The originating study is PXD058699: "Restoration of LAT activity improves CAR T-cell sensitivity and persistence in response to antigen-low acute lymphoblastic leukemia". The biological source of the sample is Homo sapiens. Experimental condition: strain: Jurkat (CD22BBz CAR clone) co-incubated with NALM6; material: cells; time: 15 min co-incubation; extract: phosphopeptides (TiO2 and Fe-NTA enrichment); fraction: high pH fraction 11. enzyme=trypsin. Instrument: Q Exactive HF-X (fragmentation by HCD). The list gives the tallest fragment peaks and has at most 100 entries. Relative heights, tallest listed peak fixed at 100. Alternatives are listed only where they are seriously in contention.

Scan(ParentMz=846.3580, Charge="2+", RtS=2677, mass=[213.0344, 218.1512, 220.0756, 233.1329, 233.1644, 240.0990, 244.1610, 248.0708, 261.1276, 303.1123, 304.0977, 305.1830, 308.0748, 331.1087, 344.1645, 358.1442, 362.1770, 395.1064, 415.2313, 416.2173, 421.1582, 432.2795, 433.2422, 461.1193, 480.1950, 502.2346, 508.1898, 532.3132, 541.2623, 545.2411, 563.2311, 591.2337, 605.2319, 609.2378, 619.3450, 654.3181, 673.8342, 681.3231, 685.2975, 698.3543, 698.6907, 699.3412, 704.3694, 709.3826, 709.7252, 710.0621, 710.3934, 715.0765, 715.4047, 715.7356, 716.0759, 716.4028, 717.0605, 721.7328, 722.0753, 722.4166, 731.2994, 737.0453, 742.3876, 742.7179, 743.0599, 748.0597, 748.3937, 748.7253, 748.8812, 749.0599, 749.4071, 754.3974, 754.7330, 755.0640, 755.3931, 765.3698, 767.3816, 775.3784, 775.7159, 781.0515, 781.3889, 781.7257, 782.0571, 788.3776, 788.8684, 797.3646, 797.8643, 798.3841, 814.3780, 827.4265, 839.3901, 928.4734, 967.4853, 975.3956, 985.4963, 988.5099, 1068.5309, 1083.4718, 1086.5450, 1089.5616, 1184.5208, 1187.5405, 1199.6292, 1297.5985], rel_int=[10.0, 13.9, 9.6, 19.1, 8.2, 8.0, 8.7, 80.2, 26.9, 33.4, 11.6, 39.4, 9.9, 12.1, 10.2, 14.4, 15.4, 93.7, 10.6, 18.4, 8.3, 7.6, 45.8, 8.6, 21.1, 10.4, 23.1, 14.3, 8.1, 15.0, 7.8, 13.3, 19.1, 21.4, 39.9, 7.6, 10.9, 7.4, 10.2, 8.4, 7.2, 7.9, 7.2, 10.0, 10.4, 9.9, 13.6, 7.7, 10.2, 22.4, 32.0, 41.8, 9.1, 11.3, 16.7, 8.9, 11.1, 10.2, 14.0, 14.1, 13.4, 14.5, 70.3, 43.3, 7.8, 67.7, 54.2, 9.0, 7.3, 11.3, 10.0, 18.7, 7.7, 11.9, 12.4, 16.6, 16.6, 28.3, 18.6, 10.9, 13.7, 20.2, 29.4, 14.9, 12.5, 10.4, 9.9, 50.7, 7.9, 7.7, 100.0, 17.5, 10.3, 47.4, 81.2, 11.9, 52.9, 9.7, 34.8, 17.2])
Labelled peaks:
218.1512 y2+
305.1830 y3+
433.2422 y4+
532.3132 y5+
619.3450 y6+
748.3937 y7+
1083.4718 y10+
1184.5208 y11+
1297.5985 y12+
248.0708 b2+
395.1064 b3+
508.1898 b4+
609.2378 b5+
415.2313 y4-H2O+
416.2173 y4-NH3+
827.4265 y8-H2O+
928.4734 y9-H3PO4+
985.4963 y10-H3PO4+
1086.5450 y11-H3PO4+
1199.6292 y12-H3PO4+
673.8342 y13-H3PO4++
331.1087 b3-CH4SO+
545.2411 b5-CH4SO+
591.2337 b5-H2O+
975.3956 b9-H3PO4+
220.0756 a2+
480.1950 a4+
797.3646 p-H3PO4++
233.1329 internal M(ox)L-CO
261.1276 internal M(ox)L
308.0748 internal C(cam)M(ox)
344.1645 internal M(ox)LT-H2O
362.1770 internal M(ox)LT
421.1582 internal C(cam)M(ox)L
541.2623 internal PESVQ
797.8643 p-H3PO4++ M+1
Potential peptides:
1. SC(cam)M(ox)LTGT(ph)PESVQSAK, 0.99
Mods: carbamidomethylation on C2, oxidation on M3 and phosphorylation on T7
Elemental formula: C64H111N18O29PS2
Precursor error: +4.2 ppm
Matched intensity: 54%
Bond coverage: 10 of 14
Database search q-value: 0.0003
Protein: Far upstream element-binding protein 1 (FUBP1, Q96AE4)
Residues: 147-161
Organism: Homo sapiens
Order taken from the database: S1-C2, G6-P8, A14-K15